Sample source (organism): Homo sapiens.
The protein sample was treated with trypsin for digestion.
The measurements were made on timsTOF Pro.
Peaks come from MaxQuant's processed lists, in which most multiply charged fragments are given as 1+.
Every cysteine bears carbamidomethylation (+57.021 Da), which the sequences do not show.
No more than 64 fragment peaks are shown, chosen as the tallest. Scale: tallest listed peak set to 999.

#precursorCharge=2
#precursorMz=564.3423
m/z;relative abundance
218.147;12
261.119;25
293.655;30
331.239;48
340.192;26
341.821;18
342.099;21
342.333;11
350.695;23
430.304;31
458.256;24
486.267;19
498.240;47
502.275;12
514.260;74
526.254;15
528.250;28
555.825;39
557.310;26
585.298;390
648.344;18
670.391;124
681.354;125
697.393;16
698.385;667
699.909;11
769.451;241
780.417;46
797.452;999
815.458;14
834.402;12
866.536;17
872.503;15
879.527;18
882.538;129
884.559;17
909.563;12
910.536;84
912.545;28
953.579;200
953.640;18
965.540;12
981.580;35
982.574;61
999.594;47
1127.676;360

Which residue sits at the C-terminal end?
Lysine (K).

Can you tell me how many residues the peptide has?
It contains 10 residues.

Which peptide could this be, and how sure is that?
1) RVEEALVLAK | 0.99

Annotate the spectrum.
  218.15 y2 +AK
  331.24 y3 +L
  430.30 y4 +V
  872.50 y8
  514.26 b4
  585.30 b5 +A
  698.39 b6 +L
  797.45 b7 +V
  910.54 b8 +L
  981.58 b9 +A
  953.58 y9-H2O
  681.35 b6-NH3
  780.42 b7-NH3
  486.27 a4
  670.39 a6
  882.54 a8
  555.83 p-NH3++
  1127.68 p

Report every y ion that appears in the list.
y2, y3, y4 and y8.

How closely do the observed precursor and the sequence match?
From the calculated m/z, 564.3428, an error of -0.9 ppm follows.